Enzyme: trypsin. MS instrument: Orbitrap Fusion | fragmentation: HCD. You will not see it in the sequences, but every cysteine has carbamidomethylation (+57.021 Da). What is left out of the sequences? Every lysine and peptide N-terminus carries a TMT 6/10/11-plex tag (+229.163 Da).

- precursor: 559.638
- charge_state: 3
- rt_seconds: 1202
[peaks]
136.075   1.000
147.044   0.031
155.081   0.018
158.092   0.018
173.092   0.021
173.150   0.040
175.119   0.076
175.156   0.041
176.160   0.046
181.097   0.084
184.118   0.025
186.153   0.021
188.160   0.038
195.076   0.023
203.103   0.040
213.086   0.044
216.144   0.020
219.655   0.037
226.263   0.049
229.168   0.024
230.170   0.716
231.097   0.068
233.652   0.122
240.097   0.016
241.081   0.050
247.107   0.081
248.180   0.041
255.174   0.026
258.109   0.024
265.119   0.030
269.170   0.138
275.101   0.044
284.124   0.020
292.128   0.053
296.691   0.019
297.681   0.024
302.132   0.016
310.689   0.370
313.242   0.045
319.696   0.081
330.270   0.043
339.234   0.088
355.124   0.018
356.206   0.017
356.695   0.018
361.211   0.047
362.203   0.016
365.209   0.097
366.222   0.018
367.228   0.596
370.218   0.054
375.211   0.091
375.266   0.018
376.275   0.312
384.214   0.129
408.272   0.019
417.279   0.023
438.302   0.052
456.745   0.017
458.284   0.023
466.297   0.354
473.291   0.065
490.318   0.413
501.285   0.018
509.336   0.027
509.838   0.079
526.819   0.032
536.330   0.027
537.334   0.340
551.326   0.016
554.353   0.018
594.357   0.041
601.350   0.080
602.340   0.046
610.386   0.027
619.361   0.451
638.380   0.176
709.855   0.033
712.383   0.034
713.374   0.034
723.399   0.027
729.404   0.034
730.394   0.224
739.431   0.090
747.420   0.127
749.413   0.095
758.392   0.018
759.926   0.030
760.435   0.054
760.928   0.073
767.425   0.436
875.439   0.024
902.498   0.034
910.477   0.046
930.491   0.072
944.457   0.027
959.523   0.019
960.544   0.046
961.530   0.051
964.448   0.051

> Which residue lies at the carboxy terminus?
Lysine (K)

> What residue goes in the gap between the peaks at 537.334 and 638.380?
The residue mass of threonine (T) is 101.048, which matches the gap of 101.046.

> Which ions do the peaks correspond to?
376.28 is y(1), 490.32 is y(2), 619.36 is y(3), 747.42 is y(4), 910.48 is y(5), 367.23 is b(1), 184.12 is b(1)²⁺, 466.30 is b(2), 233.65 is b(2)²⁺, 537.33 is b(3), 269.17 is b(3)²⁺, 638.38 is b(4), 319.70 is b(4)²⁺, 767.43 is b(5), 384.21 is b(5)²⁺, 930.49 is b(6), 473.29 is y(2)-NH3, 601.35 is y(3)-H2O, 602.34 is y(3)-NH3, 729.40 is y(4)-H2O, 730.39 is y(4)-NH3, 365.21 is y(4)-H2O²⁺, 310.69 is b(4)-H2O²⁺, 749.41 is b(5)-H2O, 375.21 is b(5)-H2O²⁺, 456.75 is b(6)-H2O²⁺, 339.23 is a(1), 438.30 is a(2), 509.34 is a(3), 610.39 is a(4), 739.43 is a(5), 902.50 is a(6), 155.08 is int AT-H2O, 173.09 is int AT, 203.10 is int TE-CO, 213.09 is int TE-H2O, 231.10 is int TE, 240.10 is int QE-H2O, 258.11 is int QE, 284.12 is int ATE-H2O, 292.13 is int YQ, 302.13 is int ATE, 136.08 is imm(Y), 230.17 is tag ion

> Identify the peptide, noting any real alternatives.
HVATEYQENK - 0.99

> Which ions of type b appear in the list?
b1, b2, b3, b4, b5 and b6.

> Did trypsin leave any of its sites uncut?
None.